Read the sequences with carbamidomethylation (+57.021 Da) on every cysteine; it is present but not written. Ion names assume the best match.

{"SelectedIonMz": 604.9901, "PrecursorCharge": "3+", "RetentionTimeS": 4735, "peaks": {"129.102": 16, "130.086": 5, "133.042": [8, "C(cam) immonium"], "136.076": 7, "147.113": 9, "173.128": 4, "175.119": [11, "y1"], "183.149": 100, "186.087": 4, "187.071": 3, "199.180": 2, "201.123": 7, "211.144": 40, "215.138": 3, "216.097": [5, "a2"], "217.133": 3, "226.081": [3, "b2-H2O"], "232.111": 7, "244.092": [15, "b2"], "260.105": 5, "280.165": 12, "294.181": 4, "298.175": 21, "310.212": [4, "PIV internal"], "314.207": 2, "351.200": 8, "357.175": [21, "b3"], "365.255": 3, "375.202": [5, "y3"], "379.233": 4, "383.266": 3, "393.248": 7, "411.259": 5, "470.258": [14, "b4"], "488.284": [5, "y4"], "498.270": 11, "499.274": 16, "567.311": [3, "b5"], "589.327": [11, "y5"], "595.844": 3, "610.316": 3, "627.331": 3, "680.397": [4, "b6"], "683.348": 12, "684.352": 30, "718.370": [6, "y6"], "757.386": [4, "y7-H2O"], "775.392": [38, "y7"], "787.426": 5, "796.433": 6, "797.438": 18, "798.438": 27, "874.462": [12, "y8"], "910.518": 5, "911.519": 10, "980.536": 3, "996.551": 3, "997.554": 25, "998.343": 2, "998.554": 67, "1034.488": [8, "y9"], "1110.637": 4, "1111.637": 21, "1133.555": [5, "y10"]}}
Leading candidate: NELLPIVCVGETLAER [99%]
Calculated mass: 1811.9451 Da | Intensity explained: 25% | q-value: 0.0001 | Measured neutral mass: 1811.948 Da

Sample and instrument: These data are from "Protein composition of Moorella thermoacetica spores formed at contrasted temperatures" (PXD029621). The sample material stems from Moorella thermoacetica ATCC 39073. Recorded for this sample: strain: ATCC 39073; material: spores; treatment: sporulation at 55 °C; medium: meat liver agar; extract: total spore protein extract. Digestion protease: trypsin. Instrument: Exactive Plus; fragmentation: HCD.